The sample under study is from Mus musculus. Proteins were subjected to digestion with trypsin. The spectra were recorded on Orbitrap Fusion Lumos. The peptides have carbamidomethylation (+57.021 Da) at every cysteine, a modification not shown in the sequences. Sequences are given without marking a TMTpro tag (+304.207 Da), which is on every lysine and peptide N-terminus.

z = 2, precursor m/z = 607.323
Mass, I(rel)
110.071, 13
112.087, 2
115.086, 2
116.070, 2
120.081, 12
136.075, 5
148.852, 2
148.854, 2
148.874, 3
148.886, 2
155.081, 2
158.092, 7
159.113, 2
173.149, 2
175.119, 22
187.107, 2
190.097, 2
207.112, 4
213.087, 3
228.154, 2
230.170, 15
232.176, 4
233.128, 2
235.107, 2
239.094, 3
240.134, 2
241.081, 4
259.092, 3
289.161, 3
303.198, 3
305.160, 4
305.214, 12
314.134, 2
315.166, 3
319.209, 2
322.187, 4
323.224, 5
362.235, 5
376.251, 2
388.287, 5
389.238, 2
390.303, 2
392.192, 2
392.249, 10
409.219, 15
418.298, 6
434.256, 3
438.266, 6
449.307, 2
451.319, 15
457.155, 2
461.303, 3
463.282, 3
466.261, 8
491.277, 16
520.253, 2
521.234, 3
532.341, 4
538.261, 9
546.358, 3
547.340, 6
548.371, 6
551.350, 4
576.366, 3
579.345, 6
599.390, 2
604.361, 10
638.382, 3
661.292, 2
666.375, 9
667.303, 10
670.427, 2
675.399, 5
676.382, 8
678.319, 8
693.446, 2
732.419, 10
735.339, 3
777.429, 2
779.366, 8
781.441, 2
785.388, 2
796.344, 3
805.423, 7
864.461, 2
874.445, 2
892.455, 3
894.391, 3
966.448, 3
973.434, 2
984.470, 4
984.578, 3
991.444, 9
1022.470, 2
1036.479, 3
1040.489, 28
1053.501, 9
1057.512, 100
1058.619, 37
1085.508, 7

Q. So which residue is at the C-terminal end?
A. Arginine, written R.

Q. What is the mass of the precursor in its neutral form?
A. By the relation M = (m/z − 1.00728) × 2, M is 1212.631 Da.

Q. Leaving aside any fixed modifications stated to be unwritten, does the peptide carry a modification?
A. Nope.

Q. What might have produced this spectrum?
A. LEEESFR
Est. probability: 99%
Could also be: -

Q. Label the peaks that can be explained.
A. 175.119: y1, 322.187: y2, 409.219: y3, 538.261: y4, 667.303: y5, 796.344: y6, 418.298: b1, 547.340: b2, 676.382: b3, 805.423: b4, 892.455: b5, 158.092: y1-NH3, 305.160: y2-NH3, 392.192: y3-NH3, 520.253: y4-H2O, 521.234: y4-NH3, 874.445: b5-H2O, 390.303: a1, 777.429: a4, 864.461: a5, 112.087: Imm-R-NH3, 120.081: Imm-F, 305.214: cleaved tag

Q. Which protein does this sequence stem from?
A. Ras GTPase-activating protein 3 (Rasa3, Q60790), residues 635 to 641.

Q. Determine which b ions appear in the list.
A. b1, b2, b3, b4 and b5.

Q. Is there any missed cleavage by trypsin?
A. No site was missed.

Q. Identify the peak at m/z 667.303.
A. The peak at m/z 667.303 is y5: the last 5 residues (EESFR), charge 1+.